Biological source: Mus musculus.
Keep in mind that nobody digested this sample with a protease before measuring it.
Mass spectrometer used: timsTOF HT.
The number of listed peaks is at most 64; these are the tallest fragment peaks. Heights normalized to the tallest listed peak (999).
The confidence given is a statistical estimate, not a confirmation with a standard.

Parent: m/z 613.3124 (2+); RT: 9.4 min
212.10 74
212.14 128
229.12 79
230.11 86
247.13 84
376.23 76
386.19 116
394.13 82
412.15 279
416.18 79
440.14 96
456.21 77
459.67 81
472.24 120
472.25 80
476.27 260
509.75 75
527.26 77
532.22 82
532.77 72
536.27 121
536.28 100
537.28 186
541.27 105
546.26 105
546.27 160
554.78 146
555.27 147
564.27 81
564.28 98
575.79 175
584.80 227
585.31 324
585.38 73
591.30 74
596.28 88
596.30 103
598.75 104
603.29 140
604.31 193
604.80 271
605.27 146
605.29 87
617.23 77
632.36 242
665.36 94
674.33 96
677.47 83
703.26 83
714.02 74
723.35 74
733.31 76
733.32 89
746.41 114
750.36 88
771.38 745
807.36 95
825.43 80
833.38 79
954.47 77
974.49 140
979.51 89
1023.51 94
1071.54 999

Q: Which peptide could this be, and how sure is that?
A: GPPNNNGVTKEV
Estimated probability: 99%

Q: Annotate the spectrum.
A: 229.12 (y2-H2O) | 247.13 (y2) | 476.27 (y4) | 527.26 (y10-H2O++) | 536.27 (y10++) | 546.26 (b11-NH3++) | 554.78 (b11++) | 555.27 (b11++ 13C) | 575.79 (y11-H2O++) | 584.80 (y11++) | 585.31 (y11++ 13C) | 596.28 (PNNNGV internal) | 604.31 (parent-H2O++) | 604.80 (parent-NH3++) | 632.36 (y6) | 733.32 (b8-NH3) | 746.41 (y7) | 750.36 (b8) | 833.38 (b9-H2O) | 974.49 (y9) | 979.51 (b10) | 1071.54 (y10)

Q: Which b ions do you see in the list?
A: b8, b10 and b11.

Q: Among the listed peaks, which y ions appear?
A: y2, y4, y6, y7, y9, y10 and y11.

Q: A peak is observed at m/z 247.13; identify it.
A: Peak at m/z 247.13, assigned y2: the last 2 residues (EV), charge 1+.

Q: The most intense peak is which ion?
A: The signal at m/z 1071.54 is annotated y10: the last 10 residues (PNNNGVTKEV), charge 1+.